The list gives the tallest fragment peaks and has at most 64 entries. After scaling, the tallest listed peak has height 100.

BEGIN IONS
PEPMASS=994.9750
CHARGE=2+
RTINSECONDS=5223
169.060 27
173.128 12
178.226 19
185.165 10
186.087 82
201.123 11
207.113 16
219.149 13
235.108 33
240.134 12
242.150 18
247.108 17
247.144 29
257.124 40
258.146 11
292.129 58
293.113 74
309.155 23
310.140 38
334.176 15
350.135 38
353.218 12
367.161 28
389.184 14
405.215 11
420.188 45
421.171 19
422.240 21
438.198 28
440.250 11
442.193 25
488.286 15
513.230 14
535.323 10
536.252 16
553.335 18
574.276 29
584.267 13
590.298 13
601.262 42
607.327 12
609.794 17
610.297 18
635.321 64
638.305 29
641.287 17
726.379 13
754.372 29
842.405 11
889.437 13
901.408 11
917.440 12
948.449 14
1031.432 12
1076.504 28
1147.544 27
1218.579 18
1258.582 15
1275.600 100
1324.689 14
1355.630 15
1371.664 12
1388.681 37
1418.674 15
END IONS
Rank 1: VFLQM(ox)PSEQAAGLYAGQY, confident
Formula: C90H133N21O28S; Error: +0.2 ppm; Cleavages seen: 12 of 17; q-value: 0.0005; Protein match: Collagen alpha-1(VIII) chain (COL8A1, P27658); Position in protein: 714-731; Species: Homo sapiens; Precursor neutral mass: 1987.935 Da; Peptide ends: one end was not made by the enzyme; Residues whose order the peaks leave open: V1-F2, L3-Q4, P6-E8, Q17-Y18
Matched peaks: 186.087 internal GQ, 207.113 internal YA-28, 219.149 a(2), 235.108 internal YA, 242.150 internal LQ, 247.144 b(2), 257.124 internal AGQ, 292.129 y(2)-18, 293.113 y(2)-17, 310.140 y(2), 334.176 internal GLY, 350.135 y(3)-17, 367.161 y(3), 389.184 internal LQM(ox), 405.215 internal AGLY, 420.188 y(4)-18, 421.171 y(4)-17, 438.198 y(4), 442.193 internal PSEQ, 488.286 b(4), 513.230 internal PSEQA, 536.252 internal FLQM(ox), 584.267 internal PSEQAA, 601.262 y(5), 607.327 a(5), 635.321 b(5), 842.405 y(8), 948.449 b(8), 1076.504 b(9), 1147.544 b(10), 1218.579 b(11), 1258.582 b(12)-17, 1275.600 b(12), 1324.689 b(13)-64, 1371.664 b(13)-17, 1388.681 b(13)

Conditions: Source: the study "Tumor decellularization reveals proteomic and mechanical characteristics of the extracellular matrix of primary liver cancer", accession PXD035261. Species sampled: Homo sapiens. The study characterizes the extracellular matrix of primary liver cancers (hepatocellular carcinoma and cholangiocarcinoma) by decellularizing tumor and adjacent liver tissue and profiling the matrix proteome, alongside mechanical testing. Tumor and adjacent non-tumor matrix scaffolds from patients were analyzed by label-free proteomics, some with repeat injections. Cleavage enzyme: trypsin. Instrument: Orbitrap Fusion Lumos; fragmentation: HCD.